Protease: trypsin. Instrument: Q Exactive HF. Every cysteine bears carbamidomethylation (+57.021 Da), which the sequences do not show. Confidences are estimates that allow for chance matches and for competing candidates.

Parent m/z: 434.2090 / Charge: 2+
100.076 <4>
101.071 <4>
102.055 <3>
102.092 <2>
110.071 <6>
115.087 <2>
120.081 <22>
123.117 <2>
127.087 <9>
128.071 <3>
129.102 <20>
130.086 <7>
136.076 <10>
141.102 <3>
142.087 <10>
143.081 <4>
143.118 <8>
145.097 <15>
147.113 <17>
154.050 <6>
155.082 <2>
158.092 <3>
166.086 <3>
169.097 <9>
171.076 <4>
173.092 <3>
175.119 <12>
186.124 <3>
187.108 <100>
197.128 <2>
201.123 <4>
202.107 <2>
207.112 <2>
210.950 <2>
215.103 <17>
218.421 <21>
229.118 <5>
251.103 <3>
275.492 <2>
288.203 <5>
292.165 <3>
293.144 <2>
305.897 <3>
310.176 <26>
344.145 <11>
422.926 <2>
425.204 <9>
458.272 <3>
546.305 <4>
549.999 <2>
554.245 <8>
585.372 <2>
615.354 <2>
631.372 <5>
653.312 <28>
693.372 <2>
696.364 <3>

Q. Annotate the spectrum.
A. 147.113 y1 +K | 310.176 y2 +Y | 425.204 y3 +D | 554.245 y4 +E | 653.312 y5 +V | 215.103 b2 +DV | 129.102 y1-H2O | 130.086 y1-NH3 | 292.165 y2-H2O | 187.108 a2 | 201.123 int. VE-CO | 229.118 int. VE | 344.145 int. VED | 102.055 Imm-E | 136.076 Imm-Y

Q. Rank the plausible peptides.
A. DVVEDYK
Confidence: very strong

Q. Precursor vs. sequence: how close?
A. The expected m/z is 434.2084, making the error +1.5 ppm.